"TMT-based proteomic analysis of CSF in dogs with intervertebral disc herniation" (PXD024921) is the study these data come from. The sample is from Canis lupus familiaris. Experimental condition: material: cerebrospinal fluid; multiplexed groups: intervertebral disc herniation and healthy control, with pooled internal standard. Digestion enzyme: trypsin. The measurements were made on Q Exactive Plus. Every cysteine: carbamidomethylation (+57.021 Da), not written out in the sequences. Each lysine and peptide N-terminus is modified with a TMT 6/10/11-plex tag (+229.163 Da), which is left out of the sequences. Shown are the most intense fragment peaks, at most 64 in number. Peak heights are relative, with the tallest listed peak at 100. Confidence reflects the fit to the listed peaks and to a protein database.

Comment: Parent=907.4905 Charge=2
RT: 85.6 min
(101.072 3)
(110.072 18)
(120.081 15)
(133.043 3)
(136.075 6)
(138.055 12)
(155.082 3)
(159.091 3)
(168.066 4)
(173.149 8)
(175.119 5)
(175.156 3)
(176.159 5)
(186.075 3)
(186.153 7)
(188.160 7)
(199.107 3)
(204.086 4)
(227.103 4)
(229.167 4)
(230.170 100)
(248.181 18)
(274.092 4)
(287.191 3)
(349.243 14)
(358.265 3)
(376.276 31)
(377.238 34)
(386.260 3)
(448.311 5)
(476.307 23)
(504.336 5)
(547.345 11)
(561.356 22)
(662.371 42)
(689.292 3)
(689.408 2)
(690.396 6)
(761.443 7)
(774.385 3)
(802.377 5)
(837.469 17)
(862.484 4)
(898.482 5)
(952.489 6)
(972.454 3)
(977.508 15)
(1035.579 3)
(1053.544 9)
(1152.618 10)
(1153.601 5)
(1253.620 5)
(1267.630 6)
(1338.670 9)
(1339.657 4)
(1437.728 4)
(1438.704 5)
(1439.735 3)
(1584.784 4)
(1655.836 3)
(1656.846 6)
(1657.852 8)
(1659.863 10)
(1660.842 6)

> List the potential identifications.
FVADVTDFEGQK - 0.99

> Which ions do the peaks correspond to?
- imm(Q), 101.072
- imm(F), 120.081
- intact tag, 230.170
- a1, 349.243
- y1-H2O, 358.265
- y1, 376.276
- b1, 377.238
- a2, 448.311
- b2, 476.307
- y2, 504.336
- b3, 547.345
- y3, 561.356
- b4, 662.371
- y4, 690.396
- b5, 761.443
- y5, 837.469
- b6, 862.484
- precursor-H2O^2, 898.482
- y6, 952.489
- b7, 977.508
- y7, 1053.544
- y8, 1152.618
- b9, 1253.620
- y9, 1267.630
- y10, 1338.670
- y11, 1437.728
- b11, 1438.704

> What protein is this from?
Galectin-3-binding protein (CANT1, A0A8C0RWJ2), residues 881 to 892.

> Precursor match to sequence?
Compared with the calculated m/z (907.4905), the error amounts to 0.0 ppm.

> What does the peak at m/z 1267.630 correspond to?
mz=1267.630; ion=y9; description=the last 9 residues (DVTDFEGQK), charge 1+